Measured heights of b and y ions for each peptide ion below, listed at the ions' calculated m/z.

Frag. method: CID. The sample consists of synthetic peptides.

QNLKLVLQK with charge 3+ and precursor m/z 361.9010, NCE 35
147.1128	2 [y1+]
194.6314	2 [y3++]
275.1714	1 [y2+]
356.1928	100 [b3+]
388.2554	6 [y3+]
469.2951	6 [b8++]
478.3186	92 [y8++]

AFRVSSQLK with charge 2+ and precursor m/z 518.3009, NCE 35
147.1128	3 [y1+]
219.1128	4 [b2+]
260.1969	19 [y2+]
324.6768	3 [b6++]
375.2139	19 [b3+]
388.2554	6 [y3+]
409.2481	6 [y7++]
445.2481	7 [b8++]
474.2823	14 [b4+]
475.2875	18 [y4+]
482.7823	10 [y8++]
561.3143	14 [b5+]
562.3195	19 [y5+]
648.3464	12 [b6+]
661.3879	23 [y6+]
776.4050	93 [b7+]
817.4890	3 [y7+]
889.4890	100 [b8+]

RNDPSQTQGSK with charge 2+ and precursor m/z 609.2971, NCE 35
271.1513	3 [b2+]
291.1663	3 [y3+]
386.1783	93 [b3+]
419.2249	1 [y4+]
520.2725	2 [y5+]
531.2465	32 [y10++]
536.2443	2 [b10++]
570.2631	27 [b5+]
648.3311	5 [y6+]
698.3217	7 [b6+]
735.3632	4 [y7+]
799.3693	4 [b7+]
832.4159	100 [y8+]
927.4279	6 [b8+]
984.4493	3 [b9+]
1061.4858	2 [y10+]
1071.4813	4 [b10+]

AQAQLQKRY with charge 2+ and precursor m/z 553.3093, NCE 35
182.0812	4 [y1+]
200.1030	32 [b2+]
271.1401	15 [b3+]
338.1823	32 [y2+]
354.2136	4 [y5++]
384.7218	4 [b7++]
399.1987	5 [b4+]
418.2429	9 [y6++]
453.7614	100 [y7++]
462.7723	67 [b8++]
466.2773	27 [y3+]
512.2827	12 [b5+]
517.7907	14 [y8++]
594.3358	42 [y4+]
640.3413	28 [b6+]
707.4199	51 [y5+]
768.4363	5 [b7+]
835.4785	32 [y6+]
906.5156	83 [y7+]

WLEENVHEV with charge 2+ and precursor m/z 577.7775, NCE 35
247.1288	1 [y2+]
299.1532	2 [y5++]
300.1707	24 [b2+]
384.1878	24 [y3+]
429.2133	7 [b3+]
454.7167	2 [b7++]
483.2562	7 [y4+]
484.7378	2 [y8++]
519.2380	17 [b8++]
558.2559	5 [b4+]
597.2991	12 [y5+]
672.2988	1 [b5+]
726.3417	24 [y6+]
771.3672	5 [b6+]
855.3843	100 [y7+]
908.4261	5 [b7+]
968.4683	9 [y8+]

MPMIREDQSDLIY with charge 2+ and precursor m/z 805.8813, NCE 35
295.1652	7 [y2+]
360.1410	3 [b3+]
408.2493	3 [y3+]
437.2015	2 [b7++]
473.2251	3 [b4+]
501.2308	3 [b8++]
523.2762	1 [y4+]
544.7468	4 [b9++]
569.7724	3 [y9++]
602.2603	44 [b10++]
610.3083	2 [y5+]
626.3144	4 [y10++]
629.3262	10 [b5+]
658.8023	100 [b11++]
691.8347	8 [y11++]
715.3444	95 [b12++]
738.3668	15 [y6+]
740.3610	14 [y12++]
758.3688	7 [b6+]
853.3938	2 [y7+]
873.3957	9 [b7+]
982.4364	2 [y8+]
1001.4543	15 [b8+]
1088.4863	15 [b9+]
1138.5375	3 [y9+]
1203.5133	16 [b10+]
1251.6216	2 [y10+]
1316.5973	44 [b11+]
1382.6620	2 [y11+]
1429.6814	2 [b12+]

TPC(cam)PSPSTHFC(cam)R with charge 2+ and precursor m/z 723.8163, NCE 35
335.1496	4 [y2+]
359.1384	4 [b3+]
404.1819	1 [y6++]
452.7083	6 [y7++]
482.2180	8 [y3+]
483.2109	1 [b9++]
496.2244	11 [y8++]
543.2231	6 [b5+]
544.7507	11 [y9++]
619.2769	7 [y4+]
624.7661	100 [y10++]
640.2759	2 [b6+]
673.2924	20 [y11++]
807.3566	2 [y6+]
828.3557	2 [b8+]
904.4094	32 [y7+]
965.4146	4 [b9+]
991.4414	8 [y8+]
1088.4941	87 [y9+]
1112.4829	3 [b10+]
1248.5248	12 [y10+]
1272.5135	3 [b11+]

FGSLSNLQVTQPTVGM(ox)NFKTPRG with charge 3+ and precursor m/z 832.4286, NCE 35
292.1292	4 [b3+]
329.1932	3 [y3+]
405.2133	2 [b4+]
430.2408	4 [y4+]
483.7449	2 [y8++]
492.2453	3 [b5+]
512.2557	7 [y9++]
558.3358	2 [y5+]
561.7899	4 [y10++]
606.2882	3 [b6+]
612.3137	1 [y11++]
660.8401	57 [y12++]
705.4042	3 [y6+]
719.3723	10 [b7+]
724.8694	18 [y13++]
775.3932	75 [y14++]
819.4471	6 [y7+]
824.9274	8 [y15++]
847.4308	2 [b8+]
888.9567	97 [y16++]
945.4987	48 [y17++]
946.4993	15 [b9+]
1002.5202	45 [y18++]
1023.5040	4 [y9+]
1033.5225	2 [b19++]
1046.0363	100 [y19++]
1047.5470	31 [b10+]
1084.0463	2 [b20++]
1102.5782	14 [y20++]
1146.0942	6 [y21++]
1174.6050	7 [y22++]
1175.6055	7 [b11+]
1320.6729	5 [y12+]

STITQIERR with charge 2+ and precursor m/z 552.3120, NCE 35
175.1190	34 [y1+]
189.0870	7 [b2+]
302.1711	3 [b3+]
331.2201	100 [y2+]
351.2063	2 [y5++]
401.7301	12 [y6++]
403.2187	11 [b4+]
458.2722	12 [y7++]
460.2627	6 [y3+]
508.7960	6 [y8++]
531.2773	19 [b5+]
573.3467	7 [y4+]
644.3614	11 [b6+]
701.4053	8 [y5+]
773.4039	15 [b7+]
802.4530	7 [y6+]
915.5370	1 [y7+]
929.5051	44 [b8+]

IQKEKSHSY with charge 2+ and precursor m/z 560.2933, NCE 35
182.0812	15 [y1+]
242.1499	2 [b2+]
247.1057	2 [y4++]
269.1132	11 [y2+]
311.1532	1 [y5++]
314.1949	5 [b5++]
357.7109	1 [b6++]
406.1721	10 [y3+]
426.2403	26 [b7++]
439.7220	2 [y7++]
469.7563	100 [b8++]
493.2041	4 [y4+]
499.2875	2 [b4+]
503.7513	4 [y8++]
621.2991	1 [y5+]
627.3824	1 [b5+]
714.4145	6 [b6+]
750.3417	2 [y6+]
851.4734	15 [b7+]
938.5054	12 [b8+]